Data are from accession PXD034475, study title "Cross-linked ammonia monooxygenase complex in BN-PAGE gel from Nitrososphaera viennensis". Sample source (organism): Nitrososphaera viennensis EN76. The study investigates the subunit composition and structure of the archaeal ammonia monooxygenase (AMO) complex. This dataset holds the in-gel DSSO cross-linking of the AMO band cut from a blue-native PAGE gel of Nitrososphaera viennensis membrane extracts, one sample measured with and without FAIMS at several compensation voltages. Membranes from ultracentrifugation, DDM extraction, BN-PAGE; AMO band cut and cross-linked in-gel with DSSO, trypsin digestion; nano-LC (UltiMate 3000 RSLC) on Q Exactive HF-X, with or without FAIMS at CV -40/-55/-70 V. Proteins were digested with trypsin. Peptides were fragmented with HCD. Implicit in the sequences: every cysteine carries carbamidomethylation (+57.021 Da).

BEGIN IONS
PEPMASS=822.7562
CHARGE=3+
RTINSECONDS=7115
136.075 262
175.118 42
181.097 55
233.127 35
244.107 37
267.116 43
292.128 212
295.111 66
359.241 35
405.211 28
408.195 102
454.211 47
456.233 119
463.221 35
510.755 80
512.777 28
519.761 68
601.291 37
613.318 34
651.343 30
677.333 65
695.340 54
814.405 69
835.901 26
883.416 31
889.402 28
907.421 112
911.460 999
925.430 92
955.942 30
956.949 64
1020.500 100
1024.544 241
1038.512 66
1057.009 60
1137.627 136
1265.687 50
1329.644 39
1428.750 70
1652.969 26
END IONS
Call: M(+15.99)FISTVETIYQIIPYYEALR
Reliability: 99%
Formula: C116H176N24O33S; Theoretical neutral mass: 2465.2552 Da; Explained intensity: 82%; Protein's organism: Nitrososphaera viennensis; Neutral mass: 2465.247 Da; Order not shown by the fragments: M1-F2, S4-V6, E7-T8, Y16-E17, A18-L19
Matched peaks: 911.460 [y7]; 136.075 [imm. Y]; 1024.544 [y8]; 292.128 [internal YQ]; 1137.627 [y9]; 456.233 [y7^2]; 907.421 [b8-H2O]; 408.195 [b3]; 1020.500 [b9-H2O]; 925.430 [b8]; 1428.750 [y11]; 814.405 [y6]; 1038.512 [b9]; 295.111 [b2]; 677.333 [b6-H2O]; 695.340 [b6]; 1265.687 [y10]; 267.116 [a2]; 175.118 [y1]; 1329.644 [b11]; 359.241 [y3]; 651.343 [y5]; 512.777 [y8^2]; 405.211 [internal IYQ]